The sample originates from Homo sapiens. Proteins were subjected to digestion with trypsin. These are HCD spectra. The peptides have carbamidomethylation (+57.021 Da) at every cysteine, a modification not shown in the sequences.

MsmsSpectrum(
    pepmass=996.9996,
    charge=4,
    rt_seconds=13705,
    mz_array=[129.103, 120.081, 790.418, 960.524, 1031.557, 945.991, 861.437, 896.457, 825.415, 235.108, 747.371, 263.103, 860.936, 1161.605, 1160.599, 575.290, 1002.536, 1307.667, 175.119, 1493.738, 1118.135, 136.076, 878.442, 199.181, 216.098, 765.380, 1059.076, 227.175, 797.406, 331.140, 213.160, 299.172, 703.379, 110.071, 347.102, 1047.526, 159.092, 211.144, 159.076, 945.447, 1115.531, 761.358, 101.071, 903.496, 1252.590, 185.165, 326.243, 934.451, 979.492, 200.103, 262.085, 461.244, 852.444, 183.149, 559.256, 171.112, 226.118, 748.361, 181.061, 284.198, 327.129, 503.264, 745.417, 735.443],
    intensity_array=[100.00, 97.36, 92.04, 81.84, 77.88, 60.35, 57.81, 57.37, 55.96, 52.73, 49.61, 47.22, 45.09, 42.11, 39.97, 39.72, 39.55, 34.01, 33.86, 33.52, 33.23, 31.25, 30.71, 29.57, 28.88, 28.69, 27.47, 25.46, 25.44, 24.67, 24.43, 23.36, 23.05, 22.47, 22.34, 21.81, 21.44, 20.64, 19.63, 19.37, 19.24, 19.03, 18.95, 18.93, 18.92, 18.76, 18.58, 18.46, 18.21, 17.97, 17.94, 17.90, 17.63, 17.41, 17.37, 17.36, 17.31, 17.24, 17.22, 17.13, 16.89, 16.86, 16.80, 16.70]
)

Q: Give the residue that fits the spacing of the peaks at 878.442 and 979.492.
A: The separation is 101.050, consistent with threonine (T) at residue mass 101.048.

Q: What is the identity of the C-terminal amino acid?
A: R, arginine.

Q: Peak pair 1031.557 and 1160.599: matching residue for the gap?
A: A residue mass of 129.043, that of glutamate (E), matches the observed gap of 129.042.

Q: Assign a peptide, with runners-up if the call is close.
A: DFIKNM[Oxidation]ITGTSQADCAVLIVAAGVGEFEAGISKNGQTR
Reliability: confident
Competing matches: none found

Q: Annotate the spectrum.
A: 175.12 y1 | 461.24 y4 | 575.29 y5 | 703.38 y6 | 790.42 y7 | 903.50 y8 | 960.52 y9 | 1031.56 y10 | 1160.60 y11 | 1307.67 y12 | 1493.74 y14 | 747.37 y14 2+ | 825.42 y16 2+ | 860.94 y17 2+ | 896.46 y18 2+ | 945.99 y19 2+ | 1002.54 y20 2+ | 1059.08 y21 2+ | 263.10 b2 | 878.44 b7 | 979.49 b8 | 761.36 b14-NH3 2+ | 235.11 a2 | 159.08 internal-TG | 171.11 internal-AV | 185.17 internal-VL-CO | 199.18 internal-LI-CO | 200.10 internal-QA | 213.16 internal-VL | 216.10 internal-SQ | 227.18 internal-LI | 262.09 internal-NM[Oxidation] | 284.20 internal-AVL | 299.17 internal-VAAG | 326.24 internal-VLI | 347.10 internal-ADC | 503.26 internal-IKNM[Oxidation] | 101.07 imm Q | 120.08 imm F | 861.44 y17 2+ 13C | 1161.61 y11 13C

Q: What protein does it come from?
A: Elongation factor 1-alpha 1 (EEF1A1, P68104), residues 97 to 134 (other genes whose proteins hold it: 2).

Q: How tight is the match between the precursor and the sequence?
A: Calc. m/z 997.0003, error -0.7 ppm.

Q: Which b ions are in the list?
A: b2, b7 and b8.

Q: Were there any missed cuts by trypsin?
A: Missed after K4 and K33; count 2.